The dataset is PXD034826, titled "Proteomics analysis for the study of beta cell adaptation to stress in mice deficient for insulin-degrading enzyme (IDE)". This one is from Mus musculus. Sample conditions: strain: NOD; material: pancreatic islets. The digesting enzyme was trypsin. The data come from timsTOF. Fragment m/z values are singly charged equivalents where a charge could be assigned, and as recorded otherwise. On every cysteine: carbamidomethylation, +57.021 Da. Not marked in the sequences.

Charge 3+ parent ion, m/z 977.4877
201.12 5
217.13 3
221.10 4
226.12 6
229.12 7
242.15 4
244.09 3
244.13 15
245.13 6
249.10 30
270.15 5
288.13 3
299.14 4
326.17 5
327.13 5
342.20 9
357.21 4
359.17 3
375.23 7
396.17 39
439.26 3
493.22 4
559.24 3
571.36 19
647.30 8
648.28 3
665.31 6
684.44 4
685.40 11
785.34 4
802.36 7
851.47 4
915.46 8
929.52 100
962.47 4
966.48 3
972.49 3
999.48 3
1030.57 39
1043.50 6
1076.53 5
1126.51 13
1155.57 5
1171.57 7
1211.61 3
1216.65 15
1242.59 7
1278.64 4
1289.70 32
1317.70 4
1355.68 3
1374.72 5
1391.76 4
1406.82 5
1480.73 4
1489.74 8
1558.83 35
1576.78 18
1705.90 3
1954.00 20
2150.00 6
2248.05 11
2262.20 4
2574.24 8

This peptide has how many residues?
A total of 27 residues.

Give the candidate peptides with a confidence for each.
SGVISDNELQQALSNGTWTPFNPVTVR, 0.90

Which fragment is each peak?
y3 375.23, y5 571.36, y6 685.40, y8 929.52, y9 1030.57, y10 1216.65, y11 1317.70, y12 1374.72, y23 2574.24, b3 244.13, b4 357.21, b8 802.36, b10 1043.50, b11 1171.57, b12 1242.59, b13 1355.68, y23-H2O²⁺ 1278.64, b3-H2O 226.12, b8-NH3 785.34, int IS 201.12, int PF-CO 217.13, int LQ 242.15, int NE 244.09, int PF 245.13, int TW 288.13, int PFN 359.17